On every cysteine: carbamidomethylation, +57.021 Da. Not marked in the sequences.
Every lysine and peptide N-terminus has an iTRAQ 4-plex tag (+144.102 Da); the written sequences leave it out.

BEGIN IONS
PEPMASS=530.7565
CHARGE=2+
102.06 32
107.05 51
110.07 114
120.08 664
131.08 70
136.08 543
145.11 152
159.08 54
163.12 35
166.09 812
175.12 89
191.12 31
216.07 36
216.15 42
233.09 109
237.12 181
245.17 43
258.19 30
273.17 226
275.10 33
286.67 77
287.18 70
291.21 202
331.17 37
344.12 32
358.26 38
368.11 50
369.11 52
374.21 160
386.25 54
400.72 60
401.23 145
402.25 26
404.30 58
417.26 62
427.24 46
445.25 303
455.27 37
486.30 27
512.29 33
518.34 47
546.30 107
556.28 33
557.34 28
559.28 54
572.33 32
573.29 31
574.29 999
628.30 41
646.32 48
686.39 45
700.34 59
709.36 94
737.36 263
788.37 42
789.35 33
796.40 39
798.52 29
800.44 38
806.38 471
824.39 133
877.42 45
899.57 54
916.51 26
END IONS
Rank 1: QTAEYSAF
How sure: 99%
PTMs: only the fixed ones; Elemental formula: C45[13C]3H69N10[15N]O16; Precursor mass error: -1.0 ppm; Intensity explained: 72%; Bond coverage: 7 of 7; Protein match: Outer dense fiber protein 2 (Odf2, A3KGV1); Protein positions: 497-504; Organism: Mus musculus; Neutral mass: 1059.498 Da; Termini: one end was not made by the enzyme
Peak identities: y1 (166.09), y2 (237.12), b1 (273.17), b2 (374.21), b3 (445.25), b4 (574.29), b5 (737.36), b6 (824.39), b3-H2O (427.24), b4-H2O (556.28), b6-H2O (806.38), b7-H2O (877.42), a1 (245.17), a3 (417.26), a4 (546.30), a5 (709.36), a6 (796.40), int. SA-CO (131.08), int. SA (159.08), imm. E (102.06), imm. F (120.08), imm. Y (136.08), intact tag (145.11)

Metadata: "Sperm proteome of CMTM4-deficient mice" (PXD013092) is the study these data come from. The sample was obtained from Mus musculus. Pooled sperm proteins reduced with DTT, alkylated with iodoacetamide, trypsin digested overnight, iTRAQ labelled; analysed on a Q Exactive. Sample details: material: sperm; itraq mix: Cmtm4 knockout and wild type. Proteins were subjected to digestion with trypsin. Spectrometer: Q Exactive.